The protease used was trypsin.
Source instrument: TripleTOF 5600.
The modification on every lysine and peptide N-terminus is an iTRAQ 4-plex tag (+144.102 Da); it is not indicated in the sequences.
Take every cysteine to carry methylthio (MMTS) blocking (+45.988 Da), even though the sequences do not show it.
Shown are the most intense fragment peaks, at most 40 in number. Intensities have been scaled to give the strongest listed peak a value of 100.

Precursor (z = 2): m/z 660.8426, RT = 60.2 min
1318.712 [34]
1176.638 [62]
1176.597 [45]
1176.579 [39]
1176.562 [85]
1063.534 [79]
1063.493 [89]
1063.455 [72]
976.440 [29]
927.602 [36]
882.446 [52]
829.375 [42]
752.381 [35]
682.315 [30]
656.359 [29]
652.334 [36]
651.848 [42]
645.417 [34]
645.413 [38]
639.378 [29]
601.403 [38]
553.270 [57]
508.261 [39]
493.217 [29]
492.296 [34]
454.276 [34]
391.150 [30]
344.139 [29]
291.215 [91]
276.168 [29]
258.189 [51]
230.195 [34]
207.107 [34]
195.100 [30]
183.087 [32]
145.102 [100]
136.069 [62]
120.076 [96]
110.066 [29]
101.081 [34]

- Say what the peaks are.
  m/z 230.195: a1
m/z 258.189: b1
m/z 276.168: y2
m/z 492.296: b3
m/z 553.270: y4
m/z 652.334: precursor-NH3²⁺
m/z 682.315: y5
m/z 829.375: y6
m/z 882.446: b6
m/z 976.440: y7
m/z 1063.493: y8

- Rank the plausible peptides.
  LSFFENYTR 0.99